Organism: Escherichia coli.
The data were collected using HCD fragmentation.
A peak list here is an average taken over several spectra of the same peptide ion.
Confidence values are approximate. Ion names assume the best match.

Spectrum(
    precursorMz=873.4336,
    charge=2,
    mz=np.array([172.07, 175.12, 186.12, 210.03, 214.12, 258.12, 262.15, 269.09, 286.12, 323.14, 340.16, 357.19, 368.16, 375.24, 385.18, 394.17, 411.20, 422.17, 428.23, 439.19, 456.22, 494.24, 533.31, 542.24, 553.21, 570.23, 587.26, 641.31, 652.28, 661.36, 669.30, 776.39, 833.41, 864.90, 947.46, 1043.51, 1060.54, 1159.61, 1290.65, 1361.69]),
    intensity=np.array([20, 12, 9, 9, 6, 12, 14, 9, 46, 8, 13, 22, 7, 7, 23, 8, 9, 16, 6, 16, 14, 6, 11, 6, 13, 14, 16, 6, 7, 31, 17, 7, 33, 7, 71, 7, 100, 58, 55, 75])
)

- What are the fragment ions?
    175.12 y1 +R
  262.15 y2 +S
  375.24 y3 +I
  533.31 y5 +GT
  661.36 y6 +Q
  776.39 y7 +D
  833.41 y8 +G
  947.46 y9 +N
  1060.54 y10 +I
  1159.61 y11 +V
  1290.65 y12 +M
  1361.69 y13 +A
  172.07 b2 +GN
  286.12 b3 +N
  385.18 b4 +V
  456.22 b5 +A
  587.26 b6 +M
  1043.51 y10-NH3
  269.09 b3-NH3
  368.16 b4-NH3
  439.19 b5-NH3
  570.23 b6-NH3
  669.30 b7-NH3
  258.12 a3
  357.19 a4
  428.23 a5
  186.12 internal NV-CO
  214.12 internal NV

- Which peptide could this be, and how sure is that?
  GNNVAMVINGDQGTISR
Probability correct: 0.99

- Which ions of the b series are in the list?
  b2, b3, b4, b5 and b6.

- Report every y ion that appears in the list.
  y1, y2, y3, y5, y6, y7, y8, y9, y10, y11, y12 and y13.